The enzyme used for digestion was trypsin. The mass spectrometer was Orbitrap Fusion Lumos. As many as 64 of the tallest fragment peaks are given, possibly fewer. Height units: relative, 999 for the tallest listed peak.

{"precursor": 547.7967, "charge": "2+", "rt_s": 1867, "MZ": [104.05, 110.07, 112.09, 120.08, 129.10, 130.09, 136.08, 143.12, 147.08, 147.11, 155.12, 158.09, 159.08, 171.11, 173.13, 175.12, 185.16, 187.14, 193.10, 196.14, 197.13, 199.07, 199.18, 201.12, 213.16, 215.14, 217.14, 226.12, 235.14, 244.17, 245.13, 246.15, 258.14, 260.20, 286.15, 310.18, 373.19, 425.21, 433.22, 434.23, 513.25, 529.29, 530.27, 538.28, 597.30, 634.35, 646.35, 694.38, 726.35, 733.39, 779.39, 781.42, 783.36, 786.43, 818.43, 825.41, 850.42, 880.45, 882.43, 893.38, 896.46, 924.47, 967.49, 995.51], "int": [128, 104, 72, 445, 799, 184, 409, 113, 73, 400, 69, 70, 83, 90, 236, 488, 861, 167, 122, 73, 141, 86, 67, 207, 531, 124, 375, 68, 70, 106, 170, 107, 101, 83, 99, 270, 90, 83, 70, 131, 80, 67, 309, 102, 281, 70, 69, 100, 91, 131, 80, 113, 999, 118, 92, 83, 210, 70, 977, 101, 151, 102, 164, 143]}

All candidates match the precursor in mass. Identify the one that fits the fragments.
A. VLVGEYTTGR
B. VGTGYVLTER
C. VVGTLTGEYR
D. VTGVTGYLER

Choose A, VLVGEYTTGR. Matched b and y ions stand at 8 for A, 3 for B, 3 for C and 4 for D.

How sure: 0.99
Matched peaks: R-NH3 immonium at 112.09; Y immonium at 136.08; y1-NH3 at 158.09; y1 at 175.12; a2 at 185.16; b2 at 213.16; y4 at 434.23; y5 at 597.30; y6 at 726.35; y7 at 783.36; y8 at 882.43; y9 at 995.51